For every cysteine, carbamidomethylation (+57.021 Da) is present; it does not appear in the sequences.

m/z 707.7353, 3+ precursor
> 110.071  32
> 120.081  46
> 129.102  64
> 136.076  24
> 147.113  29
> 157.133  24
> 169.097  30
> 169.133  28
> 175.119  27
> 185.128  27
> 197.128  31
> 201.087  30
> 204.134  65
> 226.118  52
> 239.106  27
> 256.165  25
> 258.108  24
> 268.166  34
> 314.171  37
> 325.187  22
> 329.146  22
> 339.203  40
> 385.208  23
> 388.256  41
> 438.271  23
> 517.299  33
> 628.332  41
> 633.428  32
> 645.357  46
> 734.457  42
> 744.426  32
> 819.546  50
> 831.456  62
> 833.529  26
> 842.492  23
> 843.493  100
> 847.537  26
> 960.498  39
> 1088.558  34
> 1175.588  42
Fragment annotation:
147.113  y1
204.134  y2
388.256  y4
517.299  y5
645.357  y6
744.426  y7
831.456  y8
960.498  y9
1088.558  y11
1175.588  y12
197.128  b2
325.187  b3
438.271  b4
734.457  b7
833.529  b8
129.102  y1-H2O
628.332  y6-NH3
169.133  a2
157.133  AL-CO internal
169.097  PA internal
185.128  AL internal
201.087  AE internal
226.118  PQ internal
258.108  QE internal
268.166  PAV internal
314.171  EAL internal
329.146  QEA internal
339.203  PQL internal
Suggested sequence: VPQLKPAVLSGAESVQEALGK
Est. probability: 0.99
Also possible: none
Theoretical neutral mass: 2120.1841 Da; Intensity explained: 70%; Source protein: Uncharacterized protein LOC118268895 isoform X1 (LOC118268895, A0A9R0E7H7); Neutral mass: 2120.184 Da; Residues whose order the peaks leave open: V1-P2, K5-A7, G11-A12, A18-L19

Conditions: Species listed for the study: Spodoptera frugiperda and Trichoplusia ni. Recorded for this sample: strain: Sf21; material: cells; extract: tryptic peptides, high pH reversed-phase prefractionated; method: MaxQuant Andromeda peak list, HCD FTMS. Digestion enzyme: trypsin. Fragment m/z values are singly charged equivalents where a charge could be assigned, and as recorded otherwise.